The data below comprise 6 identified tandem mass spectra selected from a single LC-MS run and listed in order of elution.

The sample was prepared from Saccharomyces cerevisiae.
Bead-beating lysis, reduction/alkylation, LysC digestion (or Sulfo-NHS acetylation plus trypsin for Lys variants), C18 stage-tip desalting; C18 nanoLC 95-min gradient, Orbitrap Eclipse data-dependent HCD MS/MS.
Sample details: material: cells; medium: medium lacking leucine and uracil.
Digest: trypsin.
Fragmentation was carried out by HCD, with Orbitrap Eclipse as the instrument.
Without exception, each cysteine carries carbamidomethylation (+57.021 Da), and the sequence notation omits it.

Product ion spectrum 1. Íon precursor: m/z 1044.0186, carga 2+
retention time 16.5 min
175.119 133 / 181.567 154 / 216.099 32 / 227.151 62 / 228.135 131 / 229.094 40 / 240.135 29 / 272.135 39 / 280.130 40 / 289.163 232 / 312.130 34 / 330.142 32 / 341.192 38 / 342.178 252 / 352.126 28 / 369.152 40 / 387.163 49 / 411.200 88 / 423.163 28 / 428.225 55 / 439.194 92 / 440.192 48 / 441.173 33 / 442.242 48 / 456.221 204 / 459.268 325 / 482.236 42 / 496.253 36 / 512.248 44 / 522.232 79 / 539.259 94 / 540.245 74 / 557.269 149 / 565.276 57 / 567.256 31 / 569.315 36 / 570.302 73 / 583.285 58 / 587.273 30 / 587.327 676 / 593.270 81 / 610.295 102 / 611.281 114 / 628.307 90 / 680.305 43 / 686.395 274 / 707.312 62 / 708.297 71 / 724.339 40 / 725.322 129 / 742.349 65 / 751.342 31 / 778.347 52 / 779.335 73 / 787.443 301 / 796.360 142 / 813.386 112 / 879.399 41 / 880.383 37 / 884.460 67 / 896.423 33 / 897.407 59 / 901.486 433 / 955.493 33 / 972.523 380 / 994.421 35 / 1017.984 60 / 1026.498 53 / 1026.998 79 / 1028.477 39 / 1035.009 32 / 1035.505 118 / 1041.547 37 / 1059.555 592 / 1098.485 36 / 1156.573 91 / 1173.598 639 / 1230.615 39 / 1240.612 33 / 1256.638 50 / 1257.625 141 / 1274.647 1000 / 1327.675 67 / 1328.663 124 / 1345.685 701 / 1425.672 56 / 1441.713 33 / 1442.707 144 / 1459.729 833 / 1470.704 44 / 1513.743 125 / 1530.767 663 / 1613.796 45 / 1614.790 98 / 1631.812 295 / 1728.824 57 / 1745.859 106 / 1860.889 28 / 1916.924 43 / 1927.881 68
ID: K(+42.01)GNNTANATNSANTVQK(+42.01)NR (fairly confident, 90%)
Mass error: +3.6 ppm | Cleavages seen: 18 of 18 | Residues whose order the peaks leave open: none
Assignments: y1 = 175.12, int(NT) = 216.10, b2 = 228.14, int(NN) = 229.09, y2-NH3 = 272.14, y2 = 289.16, int(NNT-H2O) = 312.13, int(NNT) = 330.14, b3 = 342.18, int(GNNT) = 387.16, a4 = 428.23, b4-NH3 = 439.19, y3-NH3 = 442.24, b4 = 456.22, y3 = 459.27, b5-H2O = 539.26, b5-NH3 = 540.25, b5 = 557.27, y4-H2O = 569.32, y4-NH3 = 570.30, y4 = 587.33, b6-H2O = 610.30, b6-NH3 = 611.28, b6 = 628.31, y5 = 686.40, b7-H2O = 724.34, b7-NH3 = 725.32, b7 = 742.35, y6 = 787.44, b8-NH3 = 796.36, b8 = 813.39, y7-NH3 = 884.46, b9-H2O = 896.42, b9-NH3 = 897.41, y7 = 901.49, y8-NH3 = 955.49, y8 = 972.52, b10 = 1028.48, parent-H2O²⁺ = 1035.01, parent-NH3²⁺ = 1035.51, y9-H2O = 1041.55, y9 = 1059.56, b11-NH3 = 1098.49, y10-NH3 = 1156.57, y10 = 1173.60, y11-H2O = 1256.64, y11-NH3 = 1257.63, y11 = 1274.65, y12-H2O = 1327.68, y12-NH3 = 1328.66, y12 = 1345.69, y13-H2O = 1441.71, y13-NH3 = 1442.71, y13 = 1459.73, y14-NH3 = 1513.74, y14 = 1530.77, y15-H2O = 1613.80, y15-NH3 = 1614.79, y15 = 1631.81, y16-NH3 = 1728.82, y16 = 1745.86, y18 = 1916.92

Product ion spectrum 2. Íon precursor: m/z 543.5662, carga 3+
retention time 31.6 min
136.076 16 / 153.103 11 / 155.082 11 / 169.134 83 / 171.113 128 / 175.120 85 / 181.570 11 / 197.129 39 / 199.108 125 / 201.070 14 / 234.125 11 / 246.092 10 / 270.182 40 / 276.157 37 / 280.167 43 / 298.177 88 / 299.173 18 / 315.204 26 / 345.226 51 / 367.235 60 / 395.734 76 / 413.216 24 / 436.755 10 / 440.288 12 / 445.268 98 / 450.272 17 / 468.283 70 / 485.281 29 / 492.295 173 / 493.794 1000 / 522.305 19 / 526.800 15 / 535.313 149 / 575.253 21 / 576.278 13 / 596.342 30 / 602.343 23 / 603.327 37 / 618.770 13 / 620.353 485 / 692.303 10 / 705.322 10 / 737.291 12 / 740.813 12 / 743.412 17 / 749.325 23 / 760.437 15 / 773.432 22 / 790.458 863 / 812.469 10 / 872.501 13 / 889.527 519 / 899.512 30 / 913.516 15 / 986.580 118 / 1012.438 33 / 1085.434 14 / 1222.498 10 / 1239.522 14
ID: MNFSHGSYEYHK(+42.01)S (fairly confident, 90%)
Mass error: +2.6 ppm | Cleavages seen: 9 of 12 | Specificity: one end was not made by the enzyme | Residues whose order the peaks leave open: G6-Y8, K12-S13
Assignments: immonium Y = 136.08, b2 = 246.09, y2 = 276.16, y3 = 413.22, y9²⁺ = 575.25, y4 = 576.28, y10²⁺ = 618.77, y11²⁺ = 692.30, y5 = 705.32, y12-NH3²⁺ = 740.81, y12²⁺ = 749.33, y8 = 1012.44

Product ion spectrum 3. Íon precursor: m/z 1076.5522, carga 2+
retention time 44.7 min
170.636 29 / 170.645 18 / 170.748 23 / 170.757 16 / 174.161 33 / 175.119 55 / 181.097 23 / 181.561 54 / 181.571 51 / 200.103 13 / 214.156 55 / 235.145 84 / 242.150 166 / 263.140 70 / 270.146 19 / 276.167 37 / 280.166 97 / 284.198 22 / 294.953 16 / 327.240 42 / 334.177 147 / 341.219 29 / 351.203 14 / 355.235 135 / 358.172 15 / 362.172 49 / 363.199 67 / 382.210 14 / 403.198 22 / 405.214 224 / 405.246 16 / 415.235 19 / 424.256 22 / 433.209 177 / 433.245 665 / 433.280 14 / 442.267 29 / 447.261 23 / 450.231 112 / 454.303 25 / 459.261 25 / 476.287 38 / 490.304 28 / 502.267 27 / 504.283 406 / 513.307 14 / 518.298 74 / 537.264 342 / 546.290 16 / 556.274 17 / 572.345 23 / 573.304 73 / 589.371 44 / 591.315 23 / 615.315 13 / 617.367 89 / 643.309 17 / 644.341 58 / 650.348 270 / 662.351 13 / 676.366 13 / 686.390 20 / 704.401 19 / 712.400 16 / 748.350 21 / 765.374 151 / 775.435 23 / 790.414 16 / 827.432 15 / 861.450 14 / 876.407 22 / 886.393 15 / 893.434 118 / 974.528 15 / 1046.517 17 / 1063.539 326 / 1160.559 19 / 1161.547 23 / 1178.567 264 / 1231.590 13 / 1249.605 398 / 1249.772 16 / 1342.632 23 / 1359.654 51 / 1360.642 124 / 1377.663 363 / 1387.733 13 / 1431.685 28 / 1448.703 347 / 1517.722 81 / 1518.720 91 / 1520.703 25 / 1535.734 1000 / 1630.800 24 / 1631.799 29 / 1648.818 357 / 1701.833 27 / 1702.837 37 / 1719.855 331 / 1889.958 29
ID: VYK(+42.01)AISAQADK(+42.01)QDISSSTR (fairly confident, 90%)
Mass error: +4.2 ppm | Cleavages seen: 17 of 18 | Residues whose order the peaks leave open: V1-Y2
Assignments: y1 = 175.12, int(AQ) = 200.10, int(K(+42.01)A-CO) = 214.16, a2 = 235.15, int(K(+42.01)A) = 242.15, b2 = 263.14, y2 = 276.17, int(YK(+42.01)) = 334.18, int(K(+42.01)AI) = 355.24, int(SAQA) = 358.17, y3 = 363.20, int(YK(+42.01)A) = 405.21, a3 = 405.25, b3-H2O = 415.24, y4-NH3 = 433.21, b3 = 433.25, int(K(+42.01)AIS) = 442.27, y4 = 450.23, a4 = 476.29, b4 = 504.28, int(YK(+42.01)AI) = 518.30, y5 = 537.26, a5 = 589.37, b5 = 617.37, y6 = 650.35, b6-H2O = 686.39, b6 = 704.40, y7-NH3 = 748.35, y7 = 765.37, b7 = 775.44, y8-NH3 = 876.41, y8 = 893.43, b9 = 974.53, y9-NH3 = 1046.52, y9 = 1063.54, y10-H2O = 1160.56, y10-NH3 = 1161.55, y10 = 1178.57, y11-H2O = 1231.59, y11 = 1249.61, y12-H2O = 1359.65, y12-NH3 = 1360.64, y12 = 1377.66, b12 = 1387.73, y13-NH3 = 1431.69, y13 = 1448.70, y14-H2O = 1517.72, y14-H2O iso1 = 1518.72, y14 = 1535.73, y15-H2O = 1630.80, y15-NH3 = 1631.80, y15 = 1648.82, y16-H2O = 1701.83, y16-H2O iso1 = 1702.84, y16 = 1719.86, y17 = 1889.96

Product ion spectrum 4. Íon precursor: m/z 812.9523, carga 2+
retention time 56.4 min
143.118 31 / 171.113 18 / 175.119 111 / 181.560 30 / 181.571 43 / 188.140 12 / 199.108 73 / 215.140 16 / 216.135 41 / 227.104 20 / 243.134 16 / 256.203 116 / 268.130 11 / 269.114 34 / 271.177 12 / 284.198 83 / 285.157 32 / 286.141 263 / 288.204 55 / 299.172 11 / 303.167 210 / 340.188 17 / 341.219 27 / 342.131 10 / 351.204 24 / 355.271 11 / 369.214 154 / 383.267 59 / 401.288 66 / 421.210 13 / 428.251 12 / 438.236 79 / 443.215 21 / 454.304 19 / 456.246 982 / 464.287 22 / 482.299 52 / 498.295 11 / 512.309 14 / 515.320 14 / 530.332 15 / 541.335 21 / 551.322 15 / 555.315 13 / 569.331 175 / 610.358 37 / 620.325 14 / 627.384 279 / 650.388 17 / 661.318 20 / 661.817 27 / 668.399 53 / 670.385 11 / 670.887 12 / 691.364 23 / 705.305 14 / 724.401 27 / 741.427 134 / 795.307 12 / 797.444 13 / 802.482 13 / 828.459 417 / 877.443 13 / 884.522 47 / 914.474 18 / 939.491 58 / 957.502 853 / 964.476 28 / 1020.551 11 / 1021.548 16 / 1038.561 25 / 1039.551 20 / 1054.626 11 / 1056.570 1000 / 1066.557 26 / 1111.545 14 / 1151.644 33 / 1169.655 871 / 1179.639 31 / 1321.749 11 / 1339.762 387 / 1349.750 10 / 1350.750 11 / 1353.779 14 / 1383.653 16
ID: DK(+42.01)K(+42.01)LVESNPELLR (fairly confident, 90%)
Mass error: +4.2 ppm | Cleavages seen: 11 of 12 | Residues whose order the peaks leave open: D1-K2
Assignments: immonium K(ac) = 143.12, y1 = 175.12, int(PE-CO) = 199.11, int(EL-CO) = 215.14, int(PE) = 227.10, int(EL) = 243.13, int(K(+42.01)L-CO) = 256.20, b2-H2O = 268.13, b2-NH3 = 269.11, y2-NH3 = 271.18, int(K(+42.01)L) = 284.20, b2 = 286.14, y2 = 288.20, int(PEL) = 340.19, int(K(+42.01)K(+42.01)) = 341.22, int(K(+42.01)LV) = 383.27, y3 = 401.29, a3 = 428.25, b3-H2O = 438.24, int(K(+42.01)K(+42.01)L) = 454.30, b3 = 456.25, int(K(+42.01)LVE) = 512.31, y4 = 530.33, a4 = 541.34, b4-H2O = 551.32, b4 = 569.33, y5-NH3 = 610.36, y5 = 627.38, b5-H2O = 650.39, b5 = 668.40, y11²⁺ = 670.39, y11²⁺ iso1 = 670.89, y6-NH3 = 724.40, y6 = 741.43, b6 = 797.44, y7 = 828.46, y8-H2O = 939.49, y8 = 957.50, y9-H2O = 1038.56, y9-NH3 = 1039.55, y9 = 1056.57, y10-H2O = 1151.64, y10 = 1169.66, y11-H2O = 1321.75, y11 = 1339.76

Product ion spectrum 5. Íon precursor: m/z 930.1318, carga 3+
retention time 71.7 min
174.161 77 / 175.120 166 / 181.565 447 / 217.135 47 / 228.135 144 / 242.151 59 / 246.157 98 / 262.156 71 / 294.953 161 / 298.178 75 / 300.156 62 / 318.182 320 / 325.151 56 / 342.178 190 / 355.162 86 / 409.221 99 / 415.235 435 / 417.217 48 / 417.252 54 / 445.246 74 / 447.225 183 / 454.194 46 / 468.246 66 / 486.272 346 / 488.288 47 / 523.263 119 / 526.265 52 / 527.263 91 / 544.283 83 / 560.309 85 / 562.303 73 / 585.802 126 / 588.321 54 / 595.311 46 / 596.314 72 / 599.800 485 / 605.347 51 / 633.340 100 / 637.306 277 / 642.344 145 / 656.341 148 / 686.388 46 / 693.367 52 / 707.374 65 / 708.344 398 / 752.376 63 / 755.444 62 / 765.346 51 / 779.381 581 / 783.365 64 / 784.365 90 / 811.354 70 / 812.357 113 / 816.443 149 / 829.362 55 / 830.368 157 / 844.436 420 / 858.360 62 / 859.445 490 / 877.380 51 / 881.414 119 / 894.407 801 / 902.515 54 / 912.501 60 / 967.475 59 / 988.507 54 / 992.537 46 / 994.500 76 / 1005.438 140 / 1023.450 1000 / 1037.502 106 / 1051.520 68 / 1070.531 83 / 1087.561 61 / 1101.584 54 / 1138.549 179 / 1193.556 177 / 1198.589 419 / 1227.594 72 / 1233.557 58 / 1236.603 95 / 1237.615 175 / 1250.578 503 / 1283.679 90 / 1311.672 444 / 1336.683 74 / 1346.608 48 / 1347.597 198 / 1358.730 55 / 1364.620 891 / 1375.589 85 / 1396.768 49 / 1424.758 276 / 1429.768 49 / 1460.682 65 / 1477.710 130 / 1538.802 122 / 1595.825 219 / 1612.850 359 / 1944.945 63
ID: FK(+42.01)ELFHPEQLINGK(+42.01)EDAANNYAR (fairly confident, 90%)
Mass error: +4.3 ppm | Cleavages seen: 20 of 22 | Residues whose order the peaks leave open: F1-K2, P7-E8
Assignments: y1 = 175.12, int(IN) = 228.14, int(QL) = 242.15, y2 = 246.16, int(K(+42.01)E) = 300.16, b2 = 318.18, int(NGK(+42.01)) = 342.18, int(PEQ) = 355.16, y3 = 409.22, b3 = 447.23, int(PEQL) = 468.25, y4 = 523.26, int(ELFH) = 527.26, b4 = 560.31, b9²⁺ = 599.80, y5 = 637.31, b10²⁺ = 656.34, b5 = 707.37, y6 = 708.34, y7 = 779.38, a6 = 816.44, b6 = 844.44, y8-NH3 = 877.38, y8 = 894.41, y9-H2O = 1005.44, y9 = 1023.45, b8 = 1070.53, y10 = 1193.56, b9 = 1198.59, y21-NH3²⁺ = 1227.59, y11-NH3 = 1233.56, y11 = 1250.58, a10 = 1283.68, b10 = 1311.67, y12-H2O = 1346.61, y12-NH3 = 1347.60, y12 = 1364.62, a11 = 1396.77, b11 = 1424.76, y13-NH3 = 1460.68, y13 = 1477.71, b12 = 1538.80, b13 = 1595.83, y17 = 1944.95

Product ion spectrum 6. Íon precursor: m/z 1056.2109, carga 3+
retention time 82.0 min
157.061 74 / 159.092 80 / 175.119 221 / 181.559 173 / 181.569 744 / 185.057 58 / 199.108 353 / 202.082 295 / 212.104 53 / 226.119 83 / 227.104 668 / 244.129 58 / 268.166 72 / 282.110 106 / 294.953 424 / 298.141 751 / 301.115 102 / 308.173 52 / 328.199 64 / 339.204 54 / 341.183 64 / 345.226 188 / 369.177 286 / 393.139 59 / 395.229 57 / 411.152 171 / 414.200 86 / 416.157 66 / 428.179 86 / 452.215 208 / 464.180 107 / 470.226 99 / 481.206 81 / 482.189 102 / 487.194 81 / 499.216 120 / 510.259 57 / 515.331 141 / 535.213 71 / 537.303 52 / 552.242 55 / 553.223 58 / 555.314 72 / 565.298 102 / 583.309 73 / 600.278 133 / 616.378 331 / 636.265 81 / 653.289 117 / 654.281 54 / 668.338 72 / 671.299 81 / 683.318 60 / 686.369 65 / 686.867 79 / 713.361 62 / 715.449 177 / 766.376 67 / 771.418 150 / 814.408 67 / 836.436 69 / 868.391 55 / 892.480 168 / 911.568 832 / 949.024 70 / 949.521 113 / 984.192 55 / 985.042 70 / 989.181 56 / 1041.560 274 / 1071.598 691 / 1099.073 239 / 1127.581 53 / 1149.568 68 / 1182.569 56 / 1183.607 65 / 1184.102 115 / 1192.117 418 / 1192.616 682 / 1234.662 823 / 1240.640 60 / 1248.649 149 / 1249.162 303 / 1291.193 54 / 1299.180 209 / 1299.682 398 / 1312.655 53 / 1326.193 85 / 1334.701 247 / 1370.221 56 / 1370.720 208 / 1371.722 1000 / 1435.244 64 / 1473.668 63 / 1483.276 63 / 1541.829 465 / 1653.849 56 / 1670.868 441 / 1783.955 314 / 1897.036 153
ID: SNPEAATLWDNALLEK(+42.01)HYCPVVTK(+42.01)GLR (fairly confident, 90%)
Mass error: +6.0 ppm | Cleavages seen: 21 of 26 | Residues whose order the peaks leave open: S1-N2, P3-E4, N11-A12, P20-V21, G25-L26
Assignments: immonium W = 159.09, y1 = 175.12, b2-NH3 = 185.06, int(PE-CO) = 199.11, b2 = 202.08, int(NP) = 212.10, int(AAT-H2O) = 226.12, int(PE) = 227.10, int(AAT) = 244.13, b3-NH3 = 282.11, int(PEA) = 298.14, int(DNA) = 301.12, int(K(+42.01)H) = 308.17, y3-NH3 = 328.20, y3 = 345.23, int(PEAA) = 369.18, b4-NH3 = 411.15, int(DNAL) = 414.20, int(WDN) = 416.16, b4 = 428.18, int(PEAAT) = 470.23, b5-H2O = 481.21, b5-NH3 = 482.19, int(WDNA) = 487.19, b5 = 499.22, y4 = 515.33, b6-H2O = 552.24, b6-NH3 = 553.22, int(PEAATL) = 583.31, int(EK(+42.01)HY) = 600.28, y5 = 616.38, b7-H2O = 653.29, b7 = 671.30, y11²⁺ = 686.37, y11²⁺ iso1 = 686.87, y6 = 715.45, b8-H2O = 766.38, y12²⁺ = 771.42, y14²⁺ = 892.48, y8 = 911.57, y15²⁺ = 949.02, y15²⁺ iso1 = 949.52, y25³⁺ = 989.18, y17²⁺ = 1041.56, y9 = 1071.60, y18²⁺ = 1099.07, y19-NH3²⁺ = 1183.61, y19-NH3²⁺ iso1 = 1184.10, y19²⁺ = 1192.12, y19²⁺ iso1 = 1192.62, y10 = 1234.66, y20²⁺ = 1248.65, y21²⁺ = 1299.18, y21²⁺ iso1 = 1299.68, y22-NH3²⁺ = 1326.19, y22²⁺ = 1334.70, y23²⁺ = 1370.22, y11 = 1371.72, y25²⁺ = 1483.28, y12 = 1541.83, y13-NH3 = 1653.85, y13 = 1670.87, y14 = 1783.96, y15 = 1897.04